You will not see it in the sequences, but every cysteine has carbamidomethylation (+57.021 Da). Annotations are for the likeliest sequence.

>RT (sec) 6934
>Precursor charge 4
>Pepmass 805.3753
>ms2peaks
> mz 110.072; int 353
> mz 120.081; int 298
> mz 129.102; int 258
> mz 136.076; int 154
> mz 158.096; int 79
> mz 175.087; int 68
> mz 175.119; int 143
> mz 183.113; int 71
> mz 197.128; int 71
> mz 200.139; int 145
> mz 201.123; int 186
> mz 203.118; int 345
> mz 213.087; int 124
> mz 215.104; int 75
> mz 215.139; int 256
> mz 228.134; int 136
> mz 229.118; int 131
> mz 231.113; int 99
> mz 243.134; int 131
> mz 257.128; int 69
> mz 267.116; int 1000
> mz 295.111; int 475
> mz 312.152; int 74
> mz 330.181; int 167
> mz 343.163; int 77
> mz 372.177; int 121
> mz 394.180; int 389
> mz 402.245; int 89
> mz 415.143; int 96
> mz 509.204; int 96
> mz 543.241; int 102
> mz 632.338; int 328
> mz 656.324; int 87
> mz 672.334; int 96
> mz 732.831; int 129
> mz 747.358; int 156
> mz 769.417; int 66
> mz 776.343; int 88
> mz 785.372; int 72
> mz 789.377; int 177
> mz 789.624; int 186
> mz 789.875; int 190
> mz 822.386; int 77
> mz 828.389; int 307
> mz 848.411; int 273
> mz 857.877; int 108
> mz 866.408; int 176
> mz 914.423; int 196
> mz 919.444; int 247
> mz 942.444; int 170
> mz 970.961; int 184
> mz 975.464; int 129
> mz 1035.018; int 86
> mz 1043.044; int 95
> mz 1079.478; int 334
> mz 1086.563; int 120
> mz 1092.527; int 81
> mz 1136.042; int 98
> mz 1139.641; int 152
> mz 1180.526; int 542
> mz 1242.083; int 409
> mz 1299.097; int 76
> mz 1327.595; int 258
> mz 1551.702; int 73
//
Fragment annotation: a2 267.12; y10 1180.53; b2 295.11; y21(2+) 1242.08; b3 394.18; imm(H) 110.07; y9 1079.48; y5 632.34; y21(3+) 828.39; imm(F) 120.08; y7 848.41; y11 1327.60; y8 919.44; y15(2+) 914.42; prec-CH4SO(4+) iso2 789.88; internal DL-CO 201.12; prec-CH4SO(4+) iso1 789.62; y16(2+) 970.96; prec-CH4SO(4+) 789.38; y22(3+) 866.41; y24(3+) 942.44; b3-CH4SO 330.18; y6 747.36; imm(Y) 136.08; internal LN-CO 200.14; y1 175.12; internal LN 228.13; internal DL 229.12; y12(2+) 732.83; y25(3+) 975.46; internal PD 213.09; y14(2+) 857.88; internal PDSDK 543.24; b2-CH4SO 231.11; y19(2+) 1136.04; internal PDSD 415.14; b6-CH4SO 672.33; b4 509.20; y3 402.25; y13(2+) 776.34; internal PDSDKI 656.32; y17(2+) 1035.02; y18(2+) 1092.53; internal DLN 343.16; y22(2+) 1299.10; internal VD 215.10; y13 1551.70
Candidates, best first:
- M[+15.9949]FVDLNPDSDKIIYSHFTCATDTENIR [firm]
Error: +0.8 ppm
Intensity explained: 82%

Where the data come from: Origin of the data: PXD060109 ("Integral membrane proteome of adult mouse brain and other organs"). Organism(s): Mus musculus. enzyme=trypsin.